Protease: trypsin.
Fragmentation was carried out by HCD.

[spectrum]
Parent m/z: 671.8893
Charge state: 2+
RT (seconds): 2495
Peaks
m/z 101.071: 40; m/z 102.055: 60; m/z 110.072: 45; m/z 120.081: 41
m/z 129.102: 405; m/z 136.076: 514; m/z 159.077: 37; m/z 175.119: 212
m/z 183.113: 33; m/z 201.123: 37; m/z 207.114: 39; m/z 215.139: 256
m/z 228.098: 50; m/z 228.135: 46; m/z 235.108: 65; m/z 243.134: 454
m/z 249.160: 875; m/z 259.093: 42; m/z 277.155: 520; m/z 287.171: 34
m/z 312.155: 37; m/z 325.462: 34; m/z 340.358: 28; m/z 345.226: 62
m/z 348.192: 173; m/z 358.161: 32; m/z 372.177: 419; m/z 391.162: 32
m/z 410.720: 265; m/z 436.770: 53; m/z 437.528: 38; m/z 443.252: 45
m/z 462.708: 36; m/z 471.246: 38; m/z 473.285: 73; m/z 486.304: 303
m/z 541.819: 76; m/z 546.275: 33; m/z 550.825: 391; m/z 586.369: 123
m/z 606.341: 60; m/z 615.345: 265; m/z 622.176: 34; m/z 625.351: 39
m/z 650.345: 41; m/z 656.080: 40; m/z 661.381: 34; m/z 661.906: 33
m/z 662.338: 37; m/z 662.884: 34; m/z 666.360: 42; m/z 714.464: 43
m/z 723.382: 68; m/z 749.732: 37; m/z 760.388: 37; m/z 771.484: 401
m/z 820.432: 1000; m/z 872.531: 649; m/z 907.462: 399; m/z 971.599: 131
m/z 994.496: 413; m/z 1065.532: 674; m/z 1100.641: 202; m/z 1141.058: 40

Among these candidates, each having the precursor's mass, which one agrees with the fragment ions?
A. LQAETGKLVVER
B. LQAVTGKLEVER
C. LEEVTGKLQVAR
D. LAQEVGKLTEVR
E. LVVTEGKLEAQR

Answer: C

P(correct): 99%
What each peak is:
immonium Q 101.071
immonium E 102.055
y1+ 175.119
a2+ 215.139
b2+ 243.134
internal TGK 287.171
y3+ 345.226
internal EEV 358.161
b3+ 372.177
y8++ 436.770
a4+ 443.252
b4+ 471.246
y4+ 473.285
y9++ 486.304
y10-H2O++ 541.819
y10++ 550.825
y5+ 586.369
y11-H2O++ 606.341
y11++ 615.345
prec-H2O++ 662.884
y6+ 714.464
y7+ 771.484
y8+ 872.531
y9+ 971.599
y10+ 1100.641